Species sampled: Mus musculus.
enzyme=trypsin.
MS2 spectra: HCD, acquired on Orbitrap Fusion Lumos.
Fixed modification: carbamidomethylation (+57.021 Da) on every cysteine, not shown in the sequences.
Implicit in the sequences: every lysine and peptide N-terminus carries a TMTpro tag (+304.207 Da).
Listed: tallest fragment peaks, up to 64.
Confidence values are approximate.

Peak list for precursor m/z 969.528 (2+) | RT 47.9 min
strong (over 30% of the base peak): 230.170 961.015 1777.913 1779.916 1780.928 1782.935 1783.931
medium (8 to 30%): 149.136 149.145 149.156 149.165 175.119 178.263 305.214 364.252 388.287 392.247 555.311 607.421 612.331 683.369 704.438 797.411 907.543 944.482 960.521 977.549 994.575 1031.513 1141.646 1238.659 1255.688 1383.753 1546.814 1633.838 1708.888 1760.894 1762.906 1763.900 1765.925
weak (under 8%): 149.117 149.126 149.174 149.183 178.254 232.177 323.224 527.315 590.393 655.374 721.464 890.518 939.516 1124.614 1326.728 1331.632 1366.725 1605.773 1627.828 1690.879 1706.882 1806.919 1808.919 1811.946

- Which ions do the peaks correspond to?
  175.119 y1 | 305.214 tag ion | 364.252 a1 | 392.247 b1 | 527.315 a2 | 555.311 b2 | 590.393 y2-NH3 | 607.421 y2 | 612.331 b3 | 655.374 a4 | 683.369 b4 | 704.438 y3-NH3 | 721.464 y3 | 797.411 b5 | 890.518 y4-NH3 | 907.543 y4 | 944.482 b6 | 960.521 parent-H2O^2 | 961.015 parent-NH3^2 | 977.549 y5-NH3 | 994.575 y5 | 1031.513 b7 | 1124.614 y6-NH3 | 1141.646 y6 | 1238.659 y7-NH3 | 1255.688 y7 | 1326.728 y8 | 1331.632 b9 | 1366.725 y9-NH3 | 1383.753 y9 | 1546.814 y10

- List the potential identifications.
  SYGANFSWNKR
Estimated probability: 99%
Could also be: none

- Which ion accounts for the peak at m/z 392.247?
  What appears at m/z 392.247 is b1, namely the first residue (S), charge 1+.

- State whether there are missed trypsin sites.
  1 missed: after K10.